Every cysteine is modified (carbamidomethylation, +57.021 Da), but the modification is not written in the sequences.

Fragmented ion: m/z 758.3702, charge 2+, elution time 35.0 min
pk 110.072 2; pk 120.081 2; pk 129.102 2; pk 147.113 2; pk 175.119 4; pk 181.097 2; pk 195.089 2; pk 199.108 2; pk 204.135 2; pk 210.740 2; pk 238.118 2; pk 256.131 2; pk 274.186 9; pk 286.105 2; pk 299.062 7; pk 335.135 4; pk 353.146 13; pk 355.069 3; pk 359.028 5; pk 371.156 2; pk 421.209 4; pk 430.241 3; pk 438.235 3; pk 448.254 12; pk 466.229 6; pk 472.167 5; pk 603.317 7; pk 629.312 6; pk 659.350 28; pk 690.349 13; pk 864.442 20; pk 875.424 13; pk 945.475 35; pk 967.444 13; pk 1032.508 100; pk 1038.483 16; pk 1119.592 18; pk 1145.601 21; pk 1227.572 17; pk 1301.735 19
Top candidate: DGPTISANTPNPFGK
Chance of being right: 90%
Other contenders: none found
Mods: none
Elemental formula: C66H102N18O23
Monoisotopic mass: 1514.7365 Da
Precursor mass error: -7.0 ppm
Intensity explained: 54%
Cleavages seen: 7 of 14
Species: Chlamydomonas reinhardtii
Order not shown by the fragments: D1-T4, A7-T9, P10-N11, P12-F13
Peaks accounted for: 120.08 Imm-F | 129.10 y1-H2O | 147.11 y1 | 181.10 internal PT-H2O | 199.11 internal PT | 204.14 y2 | 238.12 internal GPT-H2O | 256.13 internal GPT | 353.15 b4-H2O | 371.16 b4 | 448.25 y4 | 466.23 b5-H2O | 659.35 y6 | 945.48 y9 | 1032.51 y10 | 1145.60 y11

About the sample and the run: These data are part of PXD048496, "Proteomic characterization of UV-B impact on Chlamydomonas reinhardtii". The sample was taken from Chlamydomonas reinhardtii. Cells disrupted with glass beads; membrane-enriched pellet solubilized in SDS/Laemmli, stacked in NuPAGE gel, in-gel trypsin digestion; nanoLC-MS/MS on a C18 column with 120-min gradient, Q Exactive HF, label-free. Experimental condition: material: cells, membrane-enriched pellet; treatment: control (UV-B blocked); time: 16 h; medium: High Salt Medium. The proteins underwent trypsin digestion. Measured on Q Exactive HF.